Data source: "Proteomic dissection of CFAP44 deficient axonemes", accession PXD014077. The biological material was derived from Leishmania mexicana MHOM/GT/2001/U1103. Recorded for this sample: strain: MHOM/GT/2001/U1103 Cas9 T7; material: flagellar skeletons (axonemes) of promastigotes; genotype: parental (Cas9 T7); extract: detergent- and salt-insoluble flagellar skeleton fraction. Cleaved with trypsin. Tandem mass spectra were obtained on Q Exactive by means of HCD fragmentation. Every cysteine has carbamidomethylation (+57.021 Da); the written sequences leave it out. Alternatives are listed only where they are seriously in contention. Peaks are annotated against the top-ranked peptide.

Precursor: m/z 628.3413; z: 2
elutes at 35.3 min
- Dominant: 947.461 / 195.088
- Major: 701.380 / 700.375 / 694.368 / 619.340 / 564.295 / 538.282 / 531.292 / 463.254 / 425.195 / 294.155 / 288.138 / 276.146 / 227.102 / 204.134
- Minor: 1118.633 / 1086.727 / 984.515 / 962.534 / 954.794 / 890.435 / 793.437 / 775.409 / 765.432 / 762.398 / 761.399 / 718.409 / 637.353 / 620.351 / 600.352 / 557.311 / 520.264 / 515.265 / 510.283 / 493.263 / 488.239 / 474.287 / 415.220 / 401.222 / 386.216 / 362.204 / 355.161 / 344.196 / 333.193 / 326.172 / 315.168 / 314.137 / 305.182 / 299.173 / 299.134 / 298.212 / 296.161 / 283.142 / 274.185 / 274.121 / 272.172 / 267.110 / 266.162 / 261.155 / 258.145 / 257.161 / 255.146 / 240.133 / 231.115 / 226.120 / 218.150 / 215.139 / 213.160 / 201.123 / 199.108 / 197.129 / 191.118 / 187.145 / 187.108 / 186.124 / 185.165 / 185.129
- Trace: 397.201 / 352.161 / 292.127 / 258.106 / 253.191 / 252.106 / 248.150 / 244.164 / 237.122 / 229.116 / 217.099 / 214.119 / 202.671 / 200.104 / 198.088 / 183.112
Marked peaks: 204.134 is y2+ +GK; 305.182 is y3+ +T; 362.204 is y4+ +G; 463.254 is y5+ +T; 619.340 is y7+ +GV; 718.409 is y8+ +V; 962.534 is y10+ +ML; 1118.633 is y12+ +GV; 195.088 is b2+ +HG; 294.155 is b3+ +V; 425.195 is b4+ +M; 538.282 is b5+ +L; 637.353 is b6+ +V; 694.368 is b7+ +G; 793.437 is b8+ +V; 186.124 is y2-H2O+; 187.108 is y2-NH3+; 344.196 is y4-H2O+; 701.380 is y8-NH3+; 276.146 is b3-H2O+; 520.264 is b5-H2O+; 266.162 is a3+; 397.201 is a4+; 510.283 is a5+; 183.112 is int. VT-H2O; 185.165 is int. LV-CO; 201.123 is int. VT; 213.160 is int. LV; 231.115 is int. VM; 240.133 is int. GVT-H2O; 258.145 is int. GVT; 288.138 is int. GVM; 315.168 is int. GVTG; 401.222 is int. GVML
Leading candidate: HGVMLVGVTGTGK
Conf.: 0.90
PTMs: none | Calculated monoisotopic mass: 1254.6754 Da | Mass error: -5.9 ppm | Bonds covered: 11 of 12 | Source protein: Dynein heavy chain (LMXM_28_2880, E9B0B0) | Position in protein: 1776-1788 | Species: Leishmania mexicana | Stretches of unproven order: G12-K13